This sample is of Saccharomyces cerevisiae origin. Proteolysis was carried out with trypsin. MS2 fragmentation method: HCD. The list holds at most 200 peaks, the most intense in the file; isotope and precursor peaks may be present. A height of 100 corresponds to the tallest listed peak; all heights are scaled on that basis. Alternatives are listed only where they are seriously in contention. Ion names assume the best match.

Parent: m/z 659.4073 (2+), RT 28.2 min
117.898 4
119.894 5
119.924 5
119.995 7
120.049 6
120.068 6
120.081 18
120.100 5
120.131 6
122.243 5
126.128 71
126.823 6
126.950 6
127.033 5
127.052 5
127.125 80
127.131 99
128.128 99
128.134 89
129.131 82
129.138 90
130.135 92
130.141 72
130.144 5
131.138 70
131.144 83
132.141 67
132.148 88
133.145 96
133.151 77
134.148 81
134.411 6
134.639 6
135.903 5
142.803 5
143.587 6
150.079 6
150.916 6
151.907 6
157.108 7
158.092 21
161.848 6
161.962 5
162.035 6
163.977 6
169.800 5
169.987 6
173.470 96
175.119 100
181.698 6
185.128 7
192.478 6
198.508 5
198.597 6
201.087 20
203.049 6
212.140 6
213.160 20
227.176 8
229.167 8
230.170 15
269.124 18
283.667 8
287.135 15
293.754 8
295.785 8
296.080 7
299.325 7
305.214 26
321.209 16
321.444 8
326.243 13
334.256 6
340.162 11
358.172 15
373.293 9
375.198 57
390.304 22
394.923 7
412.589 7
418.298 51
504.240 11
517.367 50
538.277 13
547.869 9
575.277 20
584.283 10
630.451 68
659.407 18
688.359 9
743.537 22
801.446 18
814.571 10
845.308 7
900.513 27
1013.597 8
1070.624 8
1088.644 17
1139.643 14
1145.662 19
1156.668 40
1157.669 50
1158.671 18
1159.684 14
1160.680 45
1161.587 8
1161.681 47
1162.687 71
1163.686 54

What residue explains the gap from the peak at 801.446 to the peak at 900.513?
The two peaks differ by 99.067; this matches valine (V), residue mass 99.068.

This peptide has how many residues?
A total of 9 residues.

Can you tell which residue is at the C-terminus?
It is arginine (R).

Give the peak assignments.
175.12 y1
375.20 y3
504.24 y4
575.28 y5
688.36 y6
801.45 y7
900.51 y8
418.30 b1
517.37 b2
630.45 b3
743.54 b4
814.57 b5
157.11 y1-H2O
158.09 y1-NH3
287.14 y2-NH3
358.17 y3-NH3
390.30 a1
659.41 precursor++
326.24 internal VLL
305.21 tag ion

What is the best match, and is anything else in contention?
#1 [iTRAQ8plex]-LVLLAEAER	0.99

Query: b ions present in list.
b1, b2, b3, b4 and b5.

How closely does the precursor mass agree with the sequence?
Theory gives m/z 659.4058; the error is then +2.3 ppm.